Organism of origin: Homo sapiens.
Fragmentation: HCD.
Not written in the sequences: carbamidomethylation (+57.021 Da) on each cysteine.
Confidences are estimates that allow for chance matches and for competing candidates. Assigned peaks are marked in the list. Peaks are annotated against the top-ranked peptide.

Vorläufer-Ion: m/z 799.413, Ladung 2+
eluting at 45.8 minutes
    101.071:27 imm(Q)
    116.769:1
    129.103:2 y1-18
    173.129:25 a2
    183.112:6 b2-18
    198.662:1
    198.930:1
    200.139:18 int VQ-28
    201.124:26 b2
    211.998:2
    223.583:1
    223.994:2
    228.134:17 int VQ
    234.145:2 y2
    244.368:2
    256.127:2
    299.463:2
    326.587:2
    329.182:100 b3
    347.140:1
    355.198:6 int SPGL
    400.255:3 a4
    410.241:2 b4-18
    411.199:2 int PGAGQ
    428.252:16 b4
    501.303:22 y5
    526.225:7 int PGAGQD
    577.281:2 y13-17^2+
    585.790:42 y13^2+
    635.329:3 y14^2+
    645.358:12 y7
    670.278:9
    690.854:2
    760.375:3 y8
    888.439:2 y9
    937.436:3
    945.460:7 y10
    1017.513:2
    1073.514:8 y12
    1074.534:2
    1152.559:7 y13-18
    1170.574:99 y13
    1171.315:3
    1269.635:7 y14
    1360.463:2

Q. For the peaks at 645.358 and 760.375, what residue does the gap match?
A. The residue mass of aspartate (D) is 115.027, which matches the gap of 115.017.

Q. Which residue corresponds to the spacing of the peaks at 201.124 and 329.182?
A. The two peaks differ by 128.058; this matches glutamine (Q), residue mass 128.059.

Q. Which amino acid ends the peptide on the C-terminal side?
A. K, lysine.

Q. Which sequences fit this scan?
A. TVQVPGAGQDGSPGLSK
Reliability: firm, 99%

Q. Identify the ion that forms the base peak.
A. For m/z 329.182, the assignment is b3: the first 3 residues (TVQ), charge 1+.